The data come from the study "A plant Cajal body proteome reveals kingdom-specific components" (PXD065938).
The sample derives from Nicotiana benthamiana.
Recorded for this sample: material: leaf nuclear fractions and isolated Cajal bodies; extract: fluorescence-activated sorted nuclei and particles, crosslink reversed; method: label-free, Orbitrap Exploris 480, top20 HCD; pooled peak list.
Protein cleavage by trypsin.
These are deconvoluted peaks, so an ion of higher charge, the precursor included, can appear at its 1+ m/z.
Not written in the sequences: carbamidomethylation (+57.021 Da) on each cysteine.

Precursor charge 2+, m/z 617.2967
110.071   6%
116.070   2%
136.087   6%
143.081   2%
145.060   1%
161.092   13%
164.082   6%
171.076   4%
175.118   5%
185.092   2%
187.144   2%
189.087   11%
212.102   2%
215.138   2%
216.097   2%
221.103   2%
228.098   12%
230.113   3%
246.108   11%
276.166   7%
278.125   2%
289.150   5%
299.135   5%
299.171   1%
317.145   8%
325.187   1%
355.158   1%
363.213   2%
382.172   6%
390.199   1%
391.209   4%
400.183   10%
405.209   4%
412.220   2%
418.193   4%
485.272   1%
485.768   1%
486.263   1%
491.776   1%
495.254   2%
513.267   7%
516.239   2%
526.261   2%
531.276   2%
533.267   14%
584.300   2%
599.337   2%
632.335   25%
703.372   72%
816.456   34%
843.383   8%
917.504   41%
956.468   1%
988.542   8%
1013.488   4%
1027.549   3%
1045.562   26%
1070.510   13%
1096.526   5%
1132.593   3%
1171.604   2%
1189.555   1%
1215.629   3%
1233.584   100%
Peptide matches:
  (+26)-HGGISTEYSTR: 40%
Measured neutral mass: 1232.579 Da
Assigned peaks:
175.118	y1+
276.166	y2+
526.261	y4+
843.383	y7+
956.468	y8+
1013.488	y9+
1070.510	y10+
164.082	b1+
221.103	b2+
278.125	b3+
391.209	b4+
136.087	a1+
363.213	a4+
1233.584	precursor+
110.071	imm(H)